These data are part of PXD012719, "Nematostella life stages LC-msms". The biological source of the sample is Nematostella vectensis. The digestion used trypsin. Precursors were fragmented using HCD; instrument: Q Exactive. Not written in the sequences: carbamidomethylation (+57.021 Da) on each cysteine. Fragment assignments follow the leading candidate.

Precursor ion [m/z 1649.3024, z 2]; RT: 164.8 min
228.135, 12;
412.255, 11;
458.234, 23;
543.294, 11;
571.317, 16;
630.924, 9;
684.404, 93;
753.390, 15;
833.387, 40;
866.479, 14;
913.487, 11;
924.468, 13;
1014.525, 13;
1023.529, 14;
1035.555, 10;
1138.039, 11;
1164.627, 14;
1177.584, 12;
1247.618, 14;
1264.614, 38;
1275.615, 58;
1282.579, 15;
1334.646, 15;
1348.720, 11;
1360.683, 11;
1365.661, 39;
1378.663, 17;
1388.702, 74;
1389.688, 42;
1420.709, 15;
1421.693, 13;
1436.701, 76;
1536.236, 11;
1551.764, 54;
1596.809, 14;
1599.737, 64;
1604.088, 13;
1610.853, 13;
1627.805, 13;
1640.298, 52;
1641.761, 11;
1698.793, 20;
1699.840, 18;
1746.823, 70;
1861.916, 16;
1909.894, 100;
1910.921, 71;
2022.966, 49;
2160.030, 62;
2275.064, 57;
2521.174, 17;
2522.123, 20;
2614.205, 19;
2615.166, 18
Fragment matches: 458.234 = y4 | 571.317 = y5 +L | 684.404 = y6 +I | 913.487 = y8 +ND | 1014.525 = y9 +T | 1177.584 = y10 +Y | 1264.614 = y11 +S | 1365.661 = y12 +T | 1436.701 = y13 +A | 1599.737 = y14 +Y | 1746.823 = y15 +F | 1909.894 = y16 +Y | 2022.966 = y17 +L | 2160.030 = y18 +H | 2275.064 = y19 +D | 1138.039 = y19++ | 2521.174 = y21 +FV | 1334.646 = y22++ +F | 228.135 = b2 +LN | 412.255 = b4 +IA | 543.294 = b5 +M | 924.468 = b8 +SFF | 1023.529 = b9 +V | 1275.615 = b11 +DH | 1388.702 = b12 +L | 1551.764 = b13 +Y | 1861.916 = b15 +FY | 2614.205 = b22 | 1420.709 = b24++ +IL | 1247.618 = a11 | 1640.298 = prec-H2O++
Interpretation: LNIAMSFFVDHLYFYATSYTNDILGPER
Assignment confidence: confident
PTMs: none
Formula: C154H221N35O44S
Calculated mass: 3296.5852 Da
Mass error: +1.5 ppm
Intensity explained: 72%
Bonds covered: 21 of 27
Neutral mass: 3296.590 Da
Residues the ladder does not order: L1-N2, I3-A4, N21-D22, G25-R28